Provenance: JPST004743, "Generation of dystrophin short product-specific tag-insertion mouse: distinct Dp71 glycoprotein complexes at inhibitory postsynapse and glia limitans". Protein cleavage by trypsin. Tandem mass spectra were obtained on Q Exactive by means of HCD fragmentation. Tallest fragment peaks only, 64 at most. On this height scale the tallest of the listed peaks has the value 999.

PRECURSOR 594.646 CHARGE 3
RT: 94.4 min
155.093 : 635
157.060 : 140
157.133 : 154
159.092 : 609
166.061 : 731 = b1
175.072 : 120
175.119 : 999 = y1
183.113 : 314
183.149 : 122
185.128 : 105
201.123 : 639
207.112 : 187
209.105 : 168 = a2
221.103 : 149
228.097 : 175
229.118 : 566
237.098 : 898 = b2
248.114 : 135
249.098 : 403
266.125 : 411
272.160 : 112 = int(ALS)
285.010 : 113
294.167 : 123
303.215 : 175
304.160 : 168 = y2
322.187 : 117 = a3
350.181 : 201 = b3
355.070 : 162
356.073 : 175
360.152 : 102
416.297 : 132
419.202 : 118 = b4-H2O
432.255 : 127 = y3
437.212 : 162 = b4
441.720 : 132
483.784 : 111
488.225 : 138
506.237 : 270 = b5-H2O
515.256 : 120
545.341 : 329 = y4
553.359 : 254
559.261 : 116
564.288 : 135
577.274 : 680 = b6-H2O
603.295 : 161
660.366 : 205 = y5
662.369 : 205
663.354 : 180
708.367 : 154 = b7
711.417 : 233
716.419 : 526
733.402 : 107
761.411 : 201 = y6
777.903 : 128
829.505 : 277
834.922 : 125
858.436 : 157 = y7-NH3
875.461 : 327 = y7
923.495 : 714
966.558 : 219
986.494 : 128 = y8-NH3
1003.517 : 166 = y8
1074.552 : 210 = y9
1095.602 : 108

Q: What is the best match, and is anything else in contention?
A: (+27.99)-HALSSALAQNTDLKER (prob. 90%)